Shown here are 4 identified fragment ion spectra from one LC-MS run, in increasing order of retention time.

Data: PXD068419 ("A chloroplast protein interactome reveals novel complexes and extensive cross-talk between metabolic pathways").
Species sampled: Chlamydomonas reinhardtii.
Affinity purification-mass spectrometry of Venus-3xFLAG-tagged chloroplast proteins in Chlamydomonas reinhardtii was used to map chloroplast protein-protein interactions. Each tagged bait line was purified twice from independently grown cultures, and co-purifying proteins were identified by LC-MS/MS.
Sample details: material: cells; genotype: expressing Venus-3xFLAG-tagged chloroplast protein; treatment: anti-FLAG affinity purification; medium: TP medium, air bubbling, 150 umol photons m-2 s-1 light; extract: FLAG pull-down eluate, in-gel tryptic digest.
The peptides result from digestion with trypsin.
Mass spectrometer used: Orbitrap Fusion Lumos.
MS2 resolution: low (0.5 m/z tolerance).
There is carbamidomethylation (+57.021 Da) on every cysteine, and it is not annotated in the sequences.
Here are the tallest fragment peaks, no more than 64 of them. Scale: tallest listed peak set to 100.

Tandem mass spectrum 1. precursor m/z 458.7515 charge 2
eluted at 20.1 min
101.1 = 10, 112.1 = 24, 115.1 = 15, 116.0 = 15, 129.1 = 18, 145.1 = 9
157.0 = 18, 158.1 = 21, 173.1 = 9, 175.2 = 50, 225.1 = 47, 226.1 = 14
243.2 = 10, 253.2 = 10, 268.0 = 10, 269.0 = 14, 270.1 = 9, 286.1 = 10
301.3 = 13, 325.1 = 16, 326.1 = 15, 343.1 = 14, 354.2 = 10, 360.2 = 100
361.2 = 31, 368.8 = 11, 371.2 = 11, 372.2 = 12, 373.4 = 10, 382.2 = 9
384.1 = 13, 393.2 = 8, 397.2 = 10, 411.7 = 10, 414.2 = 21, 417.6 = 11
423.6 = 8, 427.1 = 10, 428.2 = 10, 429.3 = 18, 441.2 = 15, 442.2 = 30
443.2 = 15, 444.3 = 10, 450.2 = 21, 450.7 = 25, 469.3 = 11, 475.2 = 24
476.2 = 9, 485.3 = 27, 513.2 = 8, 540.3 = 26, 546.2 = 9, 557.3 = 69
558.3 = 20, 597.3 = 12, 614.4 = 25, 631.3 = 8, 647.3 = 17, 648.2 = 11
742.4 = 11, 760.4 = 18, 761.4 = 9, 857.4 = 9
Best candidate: RLTAN[Deamidated]GQR - 0.99
Cleavages seen: 7 of 7 | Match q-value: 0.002 | Protein match: Small ribosomal subunit protein eS19 (CHLRE_02g106600v5, A8I403) | Protein positions: 126-133
Ions assigned:
101.1 = 10 unknown, 112.1 = 24 unknown, 115.1 = 15 unknown, 116.0 = 15 unknown, 129.1 = 18 a(1)+, 145.1 = 9 unknown
157.0 = 18 unknown, 158.1 = 21 y(1)-NH3+, 173.1 = 9 unknown, 175.2 = 50 y(1)+, 225.1 = 47 unknown, 226.1 = 14 unknown
243.2 = 10 unknown, 253.2 = 10 b(2)-NH3+, 268.0 = 10 unknown, 269.0 = 14 unknown, 270.1 = 9 b(2)+, 286.1 = 10 y(2)-NH3+
301.3 = 13 unknown, 325.1 = 16 unknown, 326.1 = 15 unknown, 343.1 = 14 a(3)+ or y(3)-NH3+, 354.2 = 10 b(3)-NH3+, 360.2 = 100 y(3)+
361.2 = 31 y(3)+ isotope, 368.8 = 11 unknown, 371.2 = 11 b(3)+, 372.2 = 12 unknown, 373.4 = 10 unknown, 382.2 = 9 unknown
384.1 = 13 unknown, 393.2 = 8 unknown, 397.2 = 10 unknown, 411.7 = 10 unknown, 414.2 = 21 unknown, 417.6 = 11 unknown
423.6 = 8 unknown, 427.1 = 10 unknown, 428.2 = 10 unknown, 429.3 = 18 unknown, 441.2 = 15 unknown, 442.2 = 30 unknown
443.2 = 15 unknown, 444.3 = 10 unknown, 450.2 = 21 unknown, 450.7 = 25 unknown, 469.3 = 11 unknown, 475.2 = 24 y(4)+
476.2 = 9 y(4)+ isotope, 485.3 = 27 unknown, 513.2 = 8 unknown, 540.3 = 26 b(5)-NH3+, 546.2 = 9 y(5)+, 557.3 = 69 b(5)+
558.3 = 20 b(5)+ isotope, 597.3 = 12 b(6)-NH3+, 614.4 = 25 b(6)+, 631.3 = 8 unknown, 647.3 = 17 y(6)+, 648.2 = 11 unknown
742.4 = 11 b(7)+, 760.4 = 18 y(7)+, 761.4 = 9 y(7)+ isotope, 857.4 = 9 unknown

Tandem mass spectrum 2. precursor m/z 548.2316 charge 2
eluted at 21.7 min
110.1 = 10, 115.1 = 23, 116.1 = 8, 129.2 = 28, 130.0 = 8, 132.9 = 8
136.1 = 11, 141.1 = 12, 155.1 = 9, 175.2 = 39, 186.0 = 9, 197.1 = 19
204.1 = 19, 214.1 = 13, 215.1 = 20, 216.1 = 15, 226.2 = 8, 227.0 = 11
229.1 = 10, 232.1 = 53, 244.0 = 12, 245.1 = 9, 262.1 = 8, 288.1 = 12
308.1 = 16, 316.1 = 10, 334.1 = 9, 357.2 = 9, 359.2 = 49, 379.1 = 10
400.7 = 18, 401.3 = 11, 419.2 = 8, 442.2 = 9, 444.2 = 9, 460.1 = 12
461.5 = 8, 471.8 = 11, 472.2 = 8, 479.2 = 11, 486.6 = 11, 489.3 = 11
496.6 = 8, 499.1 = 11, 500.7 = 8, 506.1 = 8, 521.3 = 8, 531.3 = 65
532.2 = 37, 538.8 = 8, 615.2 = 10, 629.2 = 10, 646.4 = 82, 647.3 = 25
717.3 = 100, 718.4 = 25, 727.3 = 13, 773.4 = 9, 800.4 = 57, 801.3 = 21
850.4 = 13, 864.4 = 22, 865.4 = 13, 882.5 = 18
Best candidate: ACM[Oxidation]AN[Deamidated]GDLAR - 0.95
Cleavages seen: 7 of 9 | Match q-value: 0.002 | Protein match: Large ribosomal subunit protein uL4 C-terminal domain-containing protein (CHLRE_09g397697v5, A8J0I0) | Protein positions: 282-291
Ions assigned:
110.1 = 10 unknown, 115.1 = 23 unknown, 116.1 = 8 unknown, 129.2 = 28 unknown, 130.0 = 8 unknown, 132.9 = 8 unknown
136.1 = 11 unknown, 141.1 = 12 unknown, 155.1 = 9 unknown, 175.2 = 39 y(1)+, 186.0 = 9 unknown, 197.1 = 19 unknown
204.1 = 19 a(2)+, 214.1 = 13 b(2)-H2O+, 215.1 = 20 unknown, 216.1 = 15 unknown, 226.2 = 8 unknown, 227.0 = 11 unknown
229.1 = 10 unknown, 232.1 = 53 b(2)+, 244.0 = 12 unknown, 245.1 = 9 unknown, 262.1 = 8 unknown, 288.1 = 12 unknown
308.1 = 16 unknown, 316.1 = 10 unknown, 334.1 = 9 unknown, 357.2 = 9 unknown, 359.2 = 49 y(3)+, 379.1 = 10 b(3)+
400.7 = 18 unknown, 401.3 = 11 unknown, 419.2 = 8 unknown, 442.2 = 9 unknown, 444.2 = 9 unknown, 460.1 = 12 unknown
461.5 = 8 unknown, 471.8 = 11 unknown, 472.2 = 8 unknown, 479.2 = 11 unknown, 486.6 = 11 unknown, 489.3 = 11 unknown
496.6 = 8 unknown, 499.1 = 11 unknown, 500.7 = 8 unknown, 506.1 = 8 unknown, 521.3 = 8 unknown, 531.3 = 65 y(5)+
532.2 = 37 unknown, 538.8 = 8 unknown, 615.2 = 10 unknown, 629.2 = 10 unknown, 646.4 = 82 y(6)+, 647.3 = 25 y(6)+ isotope
717.3 = 100 y(7)+, 718.4 = 25 y(7)+ isotope, 727.3 = 13 unknown, 773.4 = 9 unknown, 800.4 = 57 unknown, 801.3 = 21 unknown
850.4 = 13 b(8)+, 864.4 = 22 y(8)+, 865.4 = 13 y(8)+ isotope, 882.5 = 18 unknown

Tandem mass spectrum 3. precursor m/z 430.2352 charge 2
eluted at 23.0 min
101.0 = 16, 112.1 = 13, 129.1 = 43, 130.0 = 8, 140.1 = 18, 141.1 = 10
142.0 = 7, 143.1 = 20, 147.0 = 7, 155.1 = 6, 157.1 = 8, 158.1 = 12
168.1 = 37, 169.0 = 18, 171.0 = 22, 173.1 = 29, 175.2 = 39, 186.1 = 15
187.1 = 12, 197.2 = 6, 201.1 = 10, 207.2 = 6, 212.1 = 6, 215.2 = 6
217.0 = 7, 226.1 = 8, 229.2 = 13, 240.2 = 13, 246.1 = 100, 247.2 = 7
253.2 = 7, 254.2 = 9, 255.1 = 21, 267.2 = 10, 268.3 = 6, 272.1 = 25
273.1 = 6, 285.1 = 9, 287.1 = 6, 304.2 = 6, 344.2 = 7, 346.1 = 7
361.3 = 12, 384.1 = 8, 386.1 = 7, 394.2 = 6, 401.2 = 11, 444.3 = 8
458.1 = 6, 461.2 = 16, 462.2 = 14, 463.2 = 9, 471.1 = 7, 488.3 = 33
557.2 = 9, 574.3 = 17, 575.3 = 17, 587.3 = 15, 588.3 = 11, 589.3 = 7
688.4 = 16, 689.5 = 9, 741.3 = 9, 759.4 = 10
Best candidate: QGVLTN[Deamidated]AR - 0.99
Cleavages seen: 6 of 7 | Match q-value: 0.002 | Protein match: 40S ribosomal protein S6 (CHLRE_09g400650v5, A8J1G8) | Protein positions: 65-72
Ions assigned:
101.0 = 16 a(1)+, 112.1 = 13 unknown, 129.1 = 43 unknown, 130.0 = 8 unknown, 140.1 = 18 unknown, 141.1 = 10 unknown
142.0 = 7 unknown, 143.1 = 20 unknown, 147.0 = 7 unknown, 155.1 = 6 unknown, 157.1 = 8 y(1)-H2O+, 158.1 = 12 a(2)+ or y(1)-NH3+
168.1 = 37 b(2)-H2O+, 169.0 = 18 unknown, 171.0 = 22 unknown, 173.1 = 29 unknown, 175.2 = 39 y(1)+, 186.1 = 15 b(2)+
187.1 = 12 unknown, 197.2 = 6 unknown, 201.1 = 10 unknown, 207.2 = 6 unknown, 212.1 = 6 unknown, 215.2 = 6 unknown
217.0 = 7 unknown, 226.1 = 8 unknown, 229.2 = 13 y(2)-NH3+, 240.2 = 13 unknown, 246.1 = 100 y(2)+, 247.2 = 7 unknown
253.2 = 7 unknown, 254.2 = 9 unknown, 255.1 = 21 unknown, 267.2 = 10 b(3)-H2O+, 268.3 = 6 unknown, 272.1 = 25 unknown
273.1 = 6 unknown, 285.1 = 9 b(3)+, 287.1 = 6 unknown, 304.2 = 6 unknown, 344.2 = 7 y(3)-NH3+, 346.1 = 7 unknown
361.3 = 12 y(3)+, 384.1 = 8 unknown, 386.1 = 7 unknown, 394.2 = 6 unknown, 401.2 = 11 unknown, 444.3 = 8 y(4)-H2O+
458.1 = 6 unknown, 461.2 = 16 unknown, 462.2 = 14 y(4)+, 463.2 = 9 unknown, 471.1 = 7 unknown, 488.3 = 33 unknown
557.2 = 9 unknown, 574.3 = 17 unknown, 575.3 = 17 y(5)+, 587.3 = 15 unknown, 588.3 = 11 unknown, 589.3 = 7 unknown
688.4 = 16 unknown, 689.5 = 9 unknown, 741.3 = 9 unknown, 759.4 = 10 unknown

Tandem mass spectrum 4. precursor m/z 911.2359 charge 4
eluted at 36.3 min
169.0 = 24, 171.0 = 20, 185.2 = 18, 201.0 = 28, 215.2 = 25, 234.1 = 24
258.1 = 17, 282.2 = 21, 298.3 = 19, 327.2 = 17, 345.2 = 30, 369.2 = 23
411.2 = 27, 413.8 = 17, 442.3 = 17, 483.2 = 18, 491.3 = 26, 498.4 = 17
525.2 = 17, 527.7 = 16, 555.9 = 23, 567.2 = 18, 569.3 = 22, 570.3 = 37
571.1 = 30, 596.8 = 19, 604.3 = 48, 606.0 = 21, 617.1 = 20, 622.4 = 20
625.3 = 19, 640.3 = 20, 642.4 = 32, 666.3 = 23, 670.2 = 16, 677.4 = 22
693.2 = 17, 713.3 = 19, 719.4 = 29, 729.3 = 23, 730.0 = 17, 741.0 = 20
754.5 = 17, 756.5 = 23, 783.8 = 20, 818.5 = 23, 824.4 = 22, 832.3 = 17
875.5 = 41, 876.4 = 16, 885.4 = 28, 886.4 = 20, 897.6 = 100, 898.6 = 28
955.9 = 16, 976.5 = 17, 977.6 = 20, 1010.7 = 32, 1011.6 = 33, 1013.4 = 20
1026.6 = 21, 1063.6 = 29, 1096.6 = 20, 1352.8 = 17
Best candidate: KTVELASPALEAAAPAISNTVSDVLESTGVDLSAVSK selected as M+1 - 0.98
Cleavages seen: 17 of 36 | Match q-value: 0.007
Ions assigned:
169.0 = 24 unknown, 171.0 = 20 unknown, 185.2 = 18 unknown, 201.0 = 28 unknown, 215.2 = 25 unknown, 234.1 = 24 y(2)+
258.1 = 17 unknown, 282.2 = 21 unknown, 298.3 = 19 unknown, 327.2 = 17 unknown, 345.2 = 30 unknown, 369.2 = 23 unknown
411.2 = 27 unknown, 413.8 = 17 b(8)++, 442.3 = 17 unknown, 483.2 = 18 unknown, 491.3 = 26 y(5)+, 498.4 = 17 unknown
525.2 = 17 unknown, 527.7 = 16 unknown, 555.9 = 23 unknown, 567.2 = 18 unknown, 569.3 = 22 unknown, 570.3 = 37 b(11)++
571.1 = 30 unknown, 596.8 = 19 unknown, 604.3 = 48 y(6)+, 606.0 = 21 b(12)++, 617.1 = 20 unknown, 622.4 = 20 unknown
625.3 = 19 b(6)-NH3+, 640.3 = 20 unknown, 642.4 = 32 b(6)+, 666.3 = 23 unknown, 670.2 = 16 unknown, 677.4 = 22 unknown
693.2 = 17 unknown, 713.3 = 19 unknown, 719.4 = 29 y(7)+, 729.3 = 23 b(7)+, 730.0 = 17 unknown, 741.0 = 20 unknown
754.5 = 17 unknown, 756.5 = 23 unknown, 783.8 = 20 unknown, 818.5 = 23 y(8)+, 824.4 = 22 unknown, 832.3 = 17 unknown
875.5 = 41 y(9)+, 876.4 = 16 y(9)+ isotope, 885.4 = 28 unknown, 886.4 = 20 unknown, 897.6 = 100 b(9)+, 898.6 = 28 b(9)+ isotope
955.9 = 16 unknown, 976.5 = 17 y(10)+, 977.6 = 20 unknown, 1010.7 = 32 b(10)+, 1011.6 = 33 unknown, 1013.4 = 20 unknown
1026.6 = 21 unknown, 1063.6 = 29 y(11)+, 1096.6 = 20 y(22)++, 1352.8 = 17 b(14)+